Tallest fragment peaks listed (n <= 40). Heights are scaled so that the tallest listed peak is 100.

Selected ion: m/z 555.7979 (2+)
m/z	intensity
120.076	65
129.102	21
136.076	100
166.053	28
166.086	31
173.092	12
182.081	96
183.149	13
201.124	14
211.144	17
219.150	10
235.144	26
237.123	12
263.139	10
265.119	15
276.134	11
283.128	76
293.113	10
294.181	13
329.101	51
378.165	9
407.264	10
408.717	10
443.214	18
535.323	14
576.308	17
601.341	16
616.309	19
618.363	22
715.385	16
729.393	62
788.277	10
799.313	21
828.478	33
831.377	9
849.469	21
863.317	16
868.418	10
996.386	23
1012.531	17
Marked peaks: 136.08 imm(Y) | 182.08 y1 | 183.15 a2 | 211.14 b2 | 265.12 y2-H2O | 283.13 y2 | 616.31 internal-PAATFQ | 729.39 b7
First choice: LPAATFQVTY
Match confidence: 99%
Formula: C53H79N11O15 | Monoisotopic mass: 1109.5757 Da | Precursor error: +5.0 ppm | Intensity explained: 40% | Bonds covered: 4 of 9 | Precursor neutral mass: 1109.581 Da | Residues whose order the peaks leave open: L1-P2, A3-Q7
Apparently also in the isolation window: VYDVVELKF (2+, m/z 556.31): 166.09 y1 | 263.14 b2 | 294.18 y2 | 378.17 b3 | 407.26 y3 | 849.47 y7 | 1012.53 y8

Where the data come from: The biological source of the sample is Homo sapiens. Sample details: strain: C1R.B*35:01; material: B-lymphoblastoid cells; genotype: transfected with HLA-B*35:01; treatment: uninfected; extract: HLA class I peptides immunopurified with W6/32 antibody; fraction: pool 2. No digest: the peptides were measured without adding a protease. Instrument: Q Exactive.